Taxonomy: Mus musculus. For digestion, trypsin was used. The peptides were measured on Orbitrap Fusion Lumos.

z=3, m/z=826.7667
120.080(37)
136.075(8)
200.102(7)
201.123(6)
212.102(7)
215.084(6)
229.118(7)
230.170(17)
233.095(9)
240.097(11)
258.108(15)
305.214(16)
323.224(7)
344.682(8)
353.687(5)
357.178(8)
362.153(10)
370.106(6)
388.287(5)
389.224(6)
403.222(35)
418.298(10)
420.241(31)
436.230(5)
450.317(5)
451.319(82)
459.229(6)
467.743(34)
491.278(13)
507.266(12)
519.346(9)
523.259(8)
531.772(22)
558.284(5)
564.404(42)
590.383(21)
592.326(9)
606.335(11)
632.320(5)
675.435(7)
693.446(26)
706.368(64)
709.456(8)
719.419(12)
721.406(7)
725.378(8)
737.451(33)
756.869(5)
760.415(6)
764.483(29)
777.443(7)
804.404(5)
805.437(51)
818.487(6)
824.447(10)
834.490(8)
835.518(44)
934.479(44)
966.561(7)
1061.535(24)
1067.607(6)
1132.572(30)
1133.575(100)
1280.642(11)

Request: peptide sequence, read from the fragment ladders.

A precursor at m/z 826.7667 with charge 3+ means a neutral mass of 2477.278 Da.

Start at 19.018 (water plus a proton) and follow the y series from the C-terminus:
y1 451.319: +432.301 = K(+304.21)
y2 564.404: +113.085 = L/I
y3 693.446: +129.042 = E
y4 764.483: +71.037 = A
y5 835.518: +71.035 = A
y6 966.561: +131.043 = M
y7 1067.607: +101.046 = T
End of the y ladder to MH+: 1410.68 = a gap of unknown composition

b series (read from the N-terminus; start 1.007, a proton):
b1 420.241: +419.234 = a mass that would fit D, after taking off the terminal +304.21
b2 491.278: +71.037 = A
b3 592.326: +101.048 = T
b4 706.368: +114.042 = N
b5 805.437: +99.069 = V
b6 934.479: +129.042 = E
b8 1133.575: +199.096 = a gap, perhaps A + Q
b9 1280.642: +147.067 = F

Given the precursor mass, the b ion at 1280.642 and the y ion at 1067.607 break bonds that are 131.04 apart: M

Result: (419.234 Da)ATNVE(199.096 Da)FMTMAAELK[TMTpro], incomplete where a mass is shown. Any L could be I.

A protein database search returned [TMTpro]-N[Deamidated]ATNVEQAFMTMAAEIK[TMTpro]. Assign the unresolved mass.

- [TMTpro]-N[Deamidated]: calculated 419.234, observed 419.234
- QA: calculated 199.096, observed 199.096
Peptide mass: 2477.279 Da (calculated).

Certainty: almost certain, 99%
Peak labels:
120.080: immonium F
200.102: internal-QA
201.123: internal-VE-CO
215.084: internal-MT-H2O
229.118: internal-VE
233.095: internal-MT
240.097: internal-EQ-H2O
258.108: internal-EQ
305.214: intact tag
357.178: internal-VEQ
420.241: b1
451.319: y1
491.278: b2
564.404: y2
592.326: b3
675.435: y3-H2O
693.446: y3
706.368: b4
764.483: y4
777.443: a5
805.437: b5
818.487: y5-NH3
835.518: y5
934.479: b6
966.561: y6
1067.607: y7
1133.575: b8
1280.642: b9